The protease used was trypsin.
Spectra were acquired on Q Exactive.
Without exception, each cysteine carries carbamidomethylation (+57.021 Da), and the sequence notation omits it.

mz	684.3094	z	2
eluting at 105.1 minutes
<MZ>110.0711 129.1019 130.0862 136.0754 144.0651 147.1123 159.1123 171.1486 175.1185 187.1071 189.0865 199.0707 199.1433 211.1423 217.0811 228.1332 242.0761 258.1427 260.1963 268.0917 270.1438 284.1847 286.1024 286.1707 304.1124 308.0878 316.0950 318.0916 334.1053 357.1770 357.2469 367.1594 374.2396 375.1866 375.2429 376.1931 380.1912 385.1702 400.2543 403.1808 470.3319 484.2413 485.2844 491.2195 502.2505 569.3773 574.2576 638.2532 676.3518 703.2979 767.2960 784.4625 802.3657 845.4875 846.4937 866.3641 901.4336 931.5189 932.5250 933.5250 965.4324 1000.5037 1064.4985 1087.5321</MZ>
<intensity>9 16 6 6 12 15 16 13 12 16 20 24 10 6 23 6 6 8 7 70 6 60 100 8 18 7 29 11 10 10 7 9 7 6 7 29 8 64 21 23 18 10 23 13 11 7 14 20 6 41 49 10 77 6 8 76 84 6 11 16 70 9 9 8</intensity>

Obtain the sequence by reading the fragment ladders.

The uncharged mass of the precursor at m/z 684.3094 (2+) is 1366.604 Da.

y ions in order from the C-terminus, measured from water plus a proton (19.018):
y1 175.1185: +156.1007 = R
y3 376.1931: +201.0746 = a gap that fits N + S (order open)
y4 491.2195: +115.0264 = D
y5 638.2532: +147.0337 = M(+15.99)
y6 767.2960: +129.0428 = E
y7 866.3641: +99.0681 = V
y8 965.4324: +99.0683 = V
y9 1064.4985: +99.0661 = V
Delta mass, final y ion to intact peptide (MH+): 303.11 = a gap (residues unknown)

With a proton (1.007) as the starting point, the b ladder from the N-terminus reads:
b2 217.0811: +216.0738 = a gap that fits D + T, or E + S (order open)
b3 304.1124: +87.0313 = S
b4 403.1808: +99.0684 = V
b5 502.2505: +99.0697 = V

Putting the steps together: {216.0738}SVVVEM[+15.9949]D{201.0746}R. This is not a full sequence.

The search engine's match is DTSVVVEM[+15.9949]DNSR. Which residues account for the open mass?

216.0738: DT, 216.075 by calculation
201.0746: NS, 201.075 by calculation
Whole peptide: calculated 1366.603 Da, measured 1366.604.

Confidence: 0.99
Annotation: int(SV-CO) 159.1123; int(VV-CO) 171.1486; y1 175.1185; int(SV) 187.1071; a2 189.0865; b2-H2O 199.0707; int(VV) 199.1433; b2 217.0811; b3-H2O 286.1024; b3 304.1124; a4 375.1866; y3 376.1931; b4-H2O 385.1702; b4 403.1808; b5-H2O 484.2413; y4 491.2195; b5 502.2505; y5-CH4SO 574.2576; y5 638.2532; y6-CH4SO 703.2979; y6 767.2960; y7-CH4SO 802.3657; y7 866.3641; y8-CH4SO 901.4336; y8 965.4324; y9-CH4SO 1000.5037; y9 1064.4985; y10-CH4SO 1087.5321